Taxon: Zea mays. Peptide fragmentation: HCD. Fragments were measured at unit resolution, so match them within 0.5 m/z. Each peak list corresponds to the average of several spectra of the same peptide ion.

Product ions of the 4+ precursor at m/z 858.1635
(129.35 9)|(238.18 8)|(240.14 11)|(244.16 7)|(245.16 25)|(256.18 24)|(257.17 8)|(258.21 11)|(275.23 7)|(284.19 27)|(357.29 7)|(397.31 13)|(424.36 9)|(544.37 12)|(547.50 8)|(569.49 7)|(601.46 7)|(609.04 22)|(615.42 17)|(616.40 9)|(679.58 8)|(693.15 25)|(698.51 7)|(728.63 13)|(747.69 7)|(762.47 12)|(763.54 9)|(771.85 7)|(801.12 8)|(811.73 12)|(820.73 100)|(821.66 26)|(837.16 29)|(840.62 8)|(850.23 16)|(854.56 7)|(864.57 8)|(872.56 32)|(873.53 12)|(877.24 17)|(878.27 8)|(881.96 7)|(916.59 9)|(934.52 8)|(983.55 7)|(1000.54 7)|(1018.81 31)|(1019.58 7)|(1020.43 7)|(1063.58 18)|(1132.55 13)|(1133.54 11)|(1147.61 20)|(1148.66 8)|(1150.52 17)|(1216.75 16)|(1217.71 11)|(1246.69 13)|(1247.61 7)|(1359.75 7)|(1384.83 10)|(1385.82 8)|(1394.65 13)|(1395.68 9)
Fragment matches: {"y(2) +QK": 275.23, "y(7)": 854.56, "y(11)": 1216.75, "y(11)^2": 609.04, "y(13) +PA": 1384.83, "y(13)^2": 693.15, "y(16)^2 +PSA": 820.73, "y(16)^3": 547.50, "y(17)^2 +L": 877.24, "y(19)^2 +PW": 1018.81, "y(19)^3": 679.58, "b(2) +DQ": 244.16, "b(4) +YH": 544.37, "b(5) +A": 615.42, "b(6) +F": 762.47, "b(8) +TA": 934.52, "b(9) +E": 1063.58, "b(10) +S": 1150.52, "b(12) +PM(ox)": 1394.65, "y(2)-NH3": 258.21, "y(16)-H2O^2": 811.73, "b(8)-H2O": 916.59, "b(10)-H2O": 1132.55, "y(14)^2 or y(20)^3": 728.63, "y(11) isotope": 1217.71, "y(13) isotope": 1385.82, "b(12) isotope": 1395.68}
Plausible peptides:
- DQYHAFTAESPM(ox)PWLPSAPAPGHAHTLVEQK (95%)
Modifications: oxidation on M12 | Monoisotopic mass: 3428.6248 Da | Matched intensity: 50% | Cleavages seen: 14 of 30